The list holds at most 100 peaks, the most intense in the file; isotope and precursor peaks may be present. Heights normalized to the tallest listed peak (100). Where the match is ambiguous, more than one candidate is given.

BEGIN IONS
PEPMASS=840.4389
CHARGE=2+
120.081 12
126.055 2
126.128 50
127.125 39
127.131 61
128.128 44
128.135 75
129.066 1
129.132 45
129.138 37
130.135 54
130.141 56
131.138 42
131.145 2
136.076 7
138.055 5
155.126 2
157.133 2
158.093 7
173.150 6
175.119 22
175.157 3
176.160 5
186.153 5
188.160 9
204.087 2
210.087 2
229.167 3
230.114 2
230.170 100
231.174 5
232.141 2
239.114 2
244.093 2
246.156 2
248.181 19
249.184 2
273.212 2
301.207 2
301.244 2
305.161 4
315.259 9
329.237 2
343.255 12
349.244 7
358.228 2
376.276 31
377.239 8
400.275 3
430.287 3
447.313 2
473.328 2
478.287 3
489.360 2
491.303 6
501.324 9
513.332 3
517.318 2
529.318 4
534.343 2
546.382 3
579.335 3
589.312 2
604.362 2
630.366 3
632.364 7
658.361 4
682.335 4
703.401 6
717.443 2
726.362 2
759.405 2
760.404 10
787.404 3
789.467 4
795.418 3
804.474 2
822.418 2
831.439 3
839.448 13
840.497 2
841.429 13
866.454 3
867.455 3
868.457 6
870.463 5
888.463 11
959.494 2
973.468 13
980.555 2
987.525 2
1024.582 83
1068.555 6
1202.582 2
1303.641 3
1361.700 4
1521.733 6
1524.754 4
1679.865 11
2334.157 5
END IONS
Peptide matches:
1. (+229.16)-FTTFDLGGHTQAR (prob. 90%)
Mods: a TMT 6/10/11-plex tag on the N-terminus; Chemical formula: C72[13C]4H115N20[15N]O22; Explained intensity: 63%; Order not shown by the fragments: F4-L6, H9-Q11
Identified fragments:
  175.119 y1 +R
  246.156 y2 +A
  726.362 y7
  1202.582 y11
  1303.641 y12 +T
  377.239 b1 +(+229.16)-F
  478.287 b2 +T
  579.335 b3 +T
  1068.555 b8
  158.093 y1-NH3
  822.418 y8-NH3
  349.244 a1
  831.439 precursor-H2O++
  1679.865 precursor
  120.081 imm. F
  230.170 intact tag
  126.128 reporter
  127.125 reporter
  127.131 reporter
  128.128 reporter
  128.135 reporter
  129.132 reporter
  129.138 reporter
  130.135 reporter
  130.141 reporter
  131.138 reporter
  131.145 reporter
  231.174 intact tag iso1

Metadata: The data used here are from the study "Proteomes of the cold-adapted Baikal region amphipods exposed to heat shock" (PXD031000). Sample conditions: organism: Eulimnogammarus verrucosus; material: whole body; mixed conditions: heat shock (24.6 °C, 24 h), control 6 °C before and after exposition, pooled reference. Cleaved with trypsin. The experiment used Q Exactive as its mass spectrometer. Processing: isotope clusters collapsed and converted to charge 1; other peaks left as measured.